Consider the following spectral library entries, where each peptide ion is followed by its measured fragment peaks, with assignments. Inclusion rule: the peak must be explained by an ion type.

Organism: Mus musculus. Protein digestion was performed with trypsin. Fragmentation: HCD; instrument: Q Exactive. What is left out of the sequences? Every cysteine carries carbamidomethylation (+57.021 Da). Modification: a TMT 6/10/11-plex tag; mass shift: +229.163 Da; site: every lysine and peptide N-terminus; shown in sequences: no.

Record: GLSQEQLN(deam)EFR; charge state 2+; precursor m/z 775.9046
102.06 3 immonium E
112.09 6 immonium R-NH3
120.08 23 immonium F
157.11 3 y1-H2O
158.09 26 y1-NH3
175.12 52 y1
217.08 3 int N(deam)E-CO
230.17 30 intact tag
245.08 7 int N(deam)E
259.20 8 a1
287.19 29 b1
305.16 17 y2-NH3
322.19 100 y2
372.28 21 a2
400.28 23 b2
433.22 16 y3-H2O
434.20 7 y3-NH3
451.23 98 y3
459.31 7 a3
469.30 3 b3-H2O
487.31 18 b3
548.25 3 y4-H2O
549.23 9 y4-NH3
566.26 24 y4
587.37 8 a4
597.36 4 b4-H2O
615.37 22 b4
716.41 10 a5
744.41 27 b5
807.40 4 y6
844.47 8 a6
872.47 32 b6
957.56 3 a7
985.55 9 b7
1083.55 3 b8-NH3
1100.58 21 b8
1151.53 3 y9
1229.62 5 b9
Estimated confidence: 99%

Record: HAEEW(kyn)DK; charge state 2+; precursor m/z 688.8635
110.07 5 immonium H
230.17 100 intact tag
339.23 15 a1
359.25 2 y1-NH3
367.23 34 b1
376.28 59 y1
410.27 2 a2
438.27 14 b2
491.30 7 y2
539.31 3 a3
567.31 14 b3
664.35 8 y3-NH3
668.36 4 a4
681.38 9 y3
696.35 5 b4
810.42 6 y4
886.42 2 b5
921.45 4 y5-H2O
939.46 6 y5
940.46 6 y5 M+1
1001.45 13 b6
1010.50 12 y6
Estimated confidence: 90%

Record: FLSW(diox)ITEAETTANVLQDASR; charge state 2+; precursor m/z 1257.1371
112.09 3 immonium R-NH3
120.08 4 immonium F
158.09 6 y1-NH3
175.12 19 y1
230.17 100 intact tag
262.15 3 y2
315.18 4 y3-H2O
333.19 45 y3
349.24 26 a1
377.24 54 b1
448.22 4 y4
462.33 12 a2
490.32 24 b2
576.27 3 y5
577.35 11 b3
689.36 7 y6
767.43 8 a4
777.41 6 b4-H2O
795.42 26 b4
880.52 7 a5
902.47 4 y8
908.51 11 b5
973.50 3 y9
1009.55 7 b6
1138.60 6 b7
1175.60 6 y11
1209.63 5 b8
1248.63 3 precursor-NH3++
1304.64 3 y12
1338.67 3 b9
1339.68 4 b9 M+1
1375.68 6 y13
1376.68 6 y13 M+1
1605.77 5 y15
Estimated confidence: 90%

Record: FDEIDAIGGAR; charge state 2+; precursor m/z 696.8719
102.06 6 immonium E
112.09 9 immonium R-NH3
120.08 11 immonium F
157.11 4 y1-H2O
158.09 25 y1-NH3
175.12 45 y1
186.09 4 int GGA
201.12 7 int ID-CO
229.12 4 int ID
229.13 8 y2-NH3
230.17 74 intact tag
286.15 7 y3-NH3
303.18 3 y3
343.17 21 y4-NH3
349.24 10 a1
360.20 8 y4
377.24 13 b1
456.26 5 y5-NH3
473.28 3 y5
492.27 55 b2
527.29 4 y6-NH3
544.32 100 y6
593.31 9 a3
621.31 34 b3
642.32 4 y7-NH3
659.35 6 y7
734.39 9 b4
772.43 10 y8
849.42 62 b5
883.46 4 y9-H2O
901.47 27 y9
920.46 32 b6
1016.50 10 y10
1033.54 5 b7
Estimated confidence: 99%

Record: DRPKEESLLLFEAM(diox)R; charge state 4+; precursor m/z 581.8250
102.06 9 immonium E
120.08 100 immonium F
158.09 19 y1-NH3
175.12 49 y1
230.17 28 intact tag
235.07 16 int AM(diox)
249.12 15 int FE-CO
277.12 12 int FE
321.12 18 y2-NH3
338.15 13 y2
345.20 14 b1
362.22 23 b5+++
392.16 22 y3-NH3
405.24 25 b6+++
409.19 80 y3
434.25 38 b7+++
471.94 37 b8+++
509.64 44 b9+++
520.22 12 y4-H2O
534.32 10 b5-NH3++
538.23 64 y4
542.83 8 b5++
547.33 13 b10+++
607.35 21 b6++
641.86 40 b7-H2O++
650.87 44 b7++
685.30 95 y5
698.40 7 b8-H2O++
698.90 11 b8-NH3++
707.41 70 b8++
763.95 43 b9++
798.38 45 y6
820.49 9 b10++
911.47 9 y7
Estimated confidence: 90%